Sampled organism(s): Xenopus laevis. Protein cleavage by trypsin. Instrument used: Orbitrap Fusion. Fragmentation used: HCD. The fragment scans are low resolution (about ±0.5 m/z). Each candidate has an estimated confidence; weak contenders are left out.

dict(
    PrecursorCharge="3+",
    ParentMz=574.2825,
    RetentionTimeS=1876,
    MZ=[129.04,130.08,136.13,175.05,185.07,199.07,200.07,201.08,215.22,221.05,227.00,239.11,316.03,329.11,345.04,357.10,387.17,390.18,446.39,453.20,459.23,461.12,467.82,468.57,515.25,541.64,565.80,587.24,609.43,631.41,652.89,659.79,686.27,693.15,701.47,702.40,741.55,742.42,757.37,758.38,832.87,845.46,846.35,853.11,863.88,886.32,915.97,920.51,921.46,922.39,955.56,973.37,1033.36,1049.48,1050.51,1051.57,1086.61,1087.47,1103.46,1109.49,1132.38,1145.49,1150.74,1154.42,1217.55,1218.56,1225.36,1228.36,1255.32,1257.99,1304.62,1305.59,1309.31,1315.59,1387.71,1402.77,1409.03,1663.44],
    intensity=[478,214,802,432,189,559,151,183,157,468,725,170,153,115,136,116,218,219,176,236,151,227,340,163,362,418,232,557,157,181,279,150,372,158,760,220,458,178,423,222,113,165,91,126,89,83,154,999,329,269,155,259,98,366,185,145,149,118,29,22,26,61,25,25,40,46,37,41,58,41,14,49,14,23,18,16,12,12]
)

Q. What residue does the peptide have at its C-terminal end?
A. R (arginine).

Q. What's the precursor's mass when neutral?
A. Applying (m/z − 1.00728) × 3 yields 1719.826 Da.

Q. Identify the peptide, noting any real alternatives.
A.
#1 YGVPSMIQSQDKPDR: very high

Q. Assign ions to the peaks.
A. y1+ at 175.05; y3+ at 387.17; y4+ at 515.25; y6+ at 758.38; y7+ at 845.46; y8+ at 973.37; y9+ at 1086.61; y10+ at 1217.55; y10++ at 609.43; y11+ at 1304.62; y11++ at 652.89; y12++ at 701.47; y12+++ at 467.82; b2+ at 221.05; Imm-Y at 136.13; y7+ isotope at 846.35; y9+ isotope at 1087.47

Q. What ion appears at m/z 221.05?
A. m/z 221.05 is due to b2+, that is, the first 2 residues (YG), charge 1+.